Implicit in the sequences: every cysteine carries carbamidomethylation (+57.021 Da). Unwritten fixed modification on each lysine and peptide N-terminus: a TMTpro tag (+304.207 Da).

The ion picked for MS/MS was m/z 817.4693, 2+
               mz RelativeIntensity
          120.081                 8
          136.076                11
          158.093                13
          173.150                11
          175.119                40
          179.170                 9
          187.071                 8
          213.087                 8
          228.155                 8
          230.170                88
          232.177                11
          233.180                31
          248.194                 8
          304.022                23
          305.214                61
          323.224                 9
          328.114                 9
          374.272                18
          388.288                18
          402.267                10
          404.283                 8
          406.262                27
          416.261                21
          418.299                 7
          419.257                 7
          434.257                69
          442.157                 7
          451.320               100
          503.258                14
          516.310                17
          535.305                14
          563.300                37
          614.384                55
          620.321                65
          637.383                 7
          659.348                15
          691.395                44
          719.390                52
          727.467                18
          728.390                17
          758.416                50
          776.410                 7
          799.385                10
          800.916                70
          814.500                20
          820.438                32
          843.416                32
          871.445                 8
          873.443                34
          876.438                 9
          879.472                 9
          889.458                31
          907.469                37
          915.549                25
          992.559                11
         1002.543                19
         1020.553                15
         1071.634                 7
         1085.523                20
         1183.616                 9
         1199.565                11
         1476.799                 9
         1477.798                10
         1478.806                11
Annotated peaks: 451.320 -> y1 +K, 614.384 -> y2 +Y, 727.467 -> y3 +L, 814.500 -> y4 +S, 915.549 -> y5 +T, 1071.634 -> y7 +GV, 434.257 -> b1 +E, 563.300 -> b2 +E, 620.321 -> b3 +G, 719.390 -> b4 +V, 820.438 -> b5 +T, 907.469 -> b6 +S, 1020.553 -> b7 +L, 1183.616 -> b8 +Y, 889.458 -> b6-H2O, 1002.543 -> b7-H2O, 406.262 -> a1, 535.305 -> a2, 691.395 -> a4, 879.472 -> a6, 992.559 -> a7, 187.071 -> internal-EG, 136.076 -> imm Y, 305.214 -> intact tag
Likeliest peptide: EEGVTSLYK (confidence 99%)
Mods: only the fixed ones; Bonds covered: 8 of 8; Protein: Mitochondrial carnitine/acylcarnitine carrier protein (Slc25a20, P97521); Location: 259-267

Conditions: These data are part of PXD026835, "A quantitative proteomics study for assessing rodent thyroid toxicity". Organism(s): Rattus norvegicus. Experimental condition: strain: Wistar (RjHan:WI), male; material: liver; fraction: 2. The digestion used trypsin. Instrument and fragmentation method: Q Exactive HF, HCD.